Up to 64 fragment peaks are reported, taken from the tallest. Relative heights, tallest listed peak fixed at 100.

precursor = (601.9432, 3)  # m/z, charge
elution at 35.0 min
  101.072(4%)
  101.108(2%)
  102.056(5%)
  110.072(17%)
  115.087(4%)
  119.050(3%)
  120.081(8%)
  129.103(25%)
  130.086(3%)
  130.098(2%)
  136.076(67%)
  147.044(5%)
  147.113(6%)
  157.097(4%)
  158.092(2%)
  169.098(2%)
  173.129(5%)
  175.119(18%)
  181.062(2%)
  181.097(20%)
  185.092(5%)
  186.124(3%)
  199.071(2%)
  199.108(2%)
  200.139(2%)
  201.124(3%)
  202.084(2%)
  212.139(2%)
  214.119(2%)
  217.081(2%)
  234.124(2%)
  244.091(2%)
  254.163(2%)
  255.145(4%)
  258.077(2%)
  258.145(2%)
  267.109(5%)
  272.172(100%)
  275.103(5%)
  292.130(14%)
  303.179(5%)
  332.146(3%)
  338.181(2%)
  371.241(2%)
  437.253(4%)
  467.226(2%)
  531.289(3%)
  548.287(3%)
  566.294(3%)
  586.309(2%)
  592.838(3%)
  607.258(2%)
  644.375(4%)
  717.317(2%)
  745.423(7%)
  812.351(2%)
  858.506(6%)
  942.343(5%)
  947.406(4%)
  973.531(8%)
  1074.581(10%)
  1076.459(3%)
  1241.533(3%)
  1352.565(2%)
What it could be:
- YQVSIHETEDTNDPR: secure
PTMs: none; Chemical formula: C75H114N22O30; Theoretical neutral mass: 1802.8071 Da; Error: +0.4 ppm; Cleavages seen: 7 of 14; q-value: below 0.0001; Measured neutral mass: 1802.808 Da; Residues the ladder does not order: Y1-Q2, V3-I5, T8-E9, D10-D13
Fragment assignments:
  101.072(4%) <Q immonium>
  101.108(2%) <?>
  102.056(5%) <E immonium>
  110.072(17%) <H immonium>
  115.087(4%) <?>
  119.050(3%) <?>
  120.081(8%) <?>
  129.103(25%) <?>
  130.086(3%) <?>
  130.098(2%) <?>
  136.076(67%) <Y immonium>
  147.044(5%) <?>
  147.113(6%) <?>
  157.097(4%) <?>
  158.092(2%) <y1-17>
  169.098(2%) <?>
  173.129(5%) <internal SI-28>
  175.119(18%) <y1>
  181.062(2%) <?>
  181.097(20%) <?>
  185.092(5%) <?>
  186.124(3%) <?>
  199.071(2%) <internal DT-18>
  199.108(2%) <?>
  200.139(2%) <?>
  201.124(3%) <internal SI>
  202.084(2%) <?>
  212.139(2%) <?>
  214.119(2%) <?>
  217.081(2%) <internal DT>
  234.124(2%) <?>
  244.091(2%) <?>
  254.163(2%) <y2-18>
  255.145(4%) <y2-17>
  258.077(2%) <?>
  258.145(2%) <?>
  267.109(5%) <internal HE>
  272.172(100%) <y2>
  275.103(5%) <b2-17>
  292.130(14%) <b2>
  303.179(5%) <?>
  332.146(3%) <?>
  338.181(2%) <internal SIH>
  371.241(2%) <?>
  437.253(4%) <internal VSIH>
  467.226(2%) <internal SIHE>
  531.289(3%) <?>
  548.287(3%) <?>
  566.294(3%) <?>
  586.309(2%) <?>
  592.838(3%) <?>
  607.258(2%) <y10^2>
  644.375(4%) <?>
  717.317(2%) <y6>
  745.423(7%) <?>
  812.351(2%) <?>
  858.506(6%) <?>
  942.343(5%) <?>
  947.406(4%) <y8>
  973.531(8%) <?>
  1074.581(10%) <?>
  1076.459(3%) <y9>
  1241.533(3%) <?>
  1352.565(2%) <?>

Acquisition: Species sampled: Drosophila melanogaster. Peptides were produced with trypsin as the protease. Instrument: Q Exactive; fragmentation: HCD.